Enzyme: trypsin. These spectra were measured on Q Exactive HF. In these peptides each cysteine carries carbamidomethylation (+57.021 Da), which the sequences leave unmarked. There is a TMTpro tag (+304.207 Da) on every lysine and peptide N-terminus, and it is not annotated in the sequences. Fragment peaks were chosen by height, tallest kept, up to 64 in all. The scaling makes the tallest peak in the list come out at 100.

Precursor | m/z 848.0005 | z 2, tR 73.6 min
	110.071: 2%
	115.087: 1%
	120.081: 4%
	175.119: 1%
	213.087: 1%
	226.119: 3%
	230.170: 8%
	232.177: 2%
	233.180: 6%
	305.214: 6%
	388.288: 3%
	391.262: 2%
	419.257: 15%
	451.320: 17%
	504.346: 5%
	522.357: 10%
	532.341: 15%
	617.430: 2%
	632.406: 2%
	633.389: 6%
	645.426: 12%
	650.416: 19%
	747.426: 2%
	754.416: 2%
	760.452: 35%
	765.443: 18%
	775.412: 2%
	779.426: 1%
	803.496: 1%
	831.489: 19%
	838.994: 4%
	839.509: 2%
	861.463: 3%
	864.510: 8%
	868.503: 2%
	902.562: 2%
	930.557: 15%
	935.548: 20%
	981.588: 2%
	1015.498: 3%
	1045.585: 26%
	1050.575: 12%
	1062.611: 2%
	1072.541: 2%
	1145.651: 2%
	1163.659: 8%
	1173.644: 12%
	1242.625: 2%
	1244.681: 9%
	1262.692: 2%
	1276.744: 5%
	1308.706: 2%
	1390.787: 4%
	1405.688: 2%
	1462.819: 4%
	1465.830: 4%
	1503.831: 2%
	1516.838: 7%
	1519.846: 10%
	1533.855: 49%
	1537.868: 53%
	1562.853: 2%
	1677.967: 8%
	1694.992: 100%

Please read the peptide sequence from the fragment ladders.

A precursor at m/z 848.0005 with charge 2+ means a neutral mass of 1693.986 Da.

The y ions, taken from the C-terminus, build up from water plus a proton (19.018):
y1 451.320: +432.302 = K(+304.21)
y2 522.357: +71.037 = A
y3 650.416: +128.059 = Q
y4 765.443: +115.027 = D
y5 864.510: +99.067 = V
y6 935.548: +71.038 = A
y7 1050.575: +115.027 = D
y8 1163.659: +113.084 = L/I
y9 1276.744: +113.085 = L/I
Difference between MH+ and the last y ion: 418.25 = N with the terminal +304.21

The b ions, taken from the N-terminus, build up from a proton (1.007):
b1 419.257: +418.250 = N with the terminal +304.21
b2 532.341: +113.084 = L/I
b3 645.426: +113.085 = L/I
b4 760.452: +115.026 = D
b5 831.489: +71.037 = A
b6 930.557: +99.068 = V
b7 1045.585: +115.028 = D
b8 1173.644: +128.059 = Q
b9 1244.681: +71.037 = A
Subtract the last b ion from the whole peptide (MH+, less water): 432.30 = K(+304.21)

Assigned peptide NLLDAVDQAK, theoretical mass 1693.986 Da. The steps do not tell L from I, so the letters chosen there are not shown by the ladders.

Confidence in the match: 99%
Labelled peaks: 451.320 -> y1, 522.357 -> y2, 650.416 -> y3, 765.443 -> y4, 864.510 -> y5, 935.548 -> y6, 1050.575 -> y7, 1163.659 -> y8, 1276.744 -> y9, 419.257 -> b1, 532.341 -> b2, 645.426 -> b3, 760.452 -> b4, 831.489 -> b5, 930.557 -> b6, 1045.585 -> b7, 1173.644 -> b8, 1244.681 -> b9, 632.406 -> y3-H2O, 633.389 -> y3-NH3, 747.426 -> y4-H2O, 1145.651 -> y8-H2O, 391.262 -> a1, 504.346 -> a2, 617.430 -> a3, 803.496 -> a5, 902.562 -> a6, 838.994 -> precursor-H2O++, 1694.992 -> precursor, 305.214 -> tag ion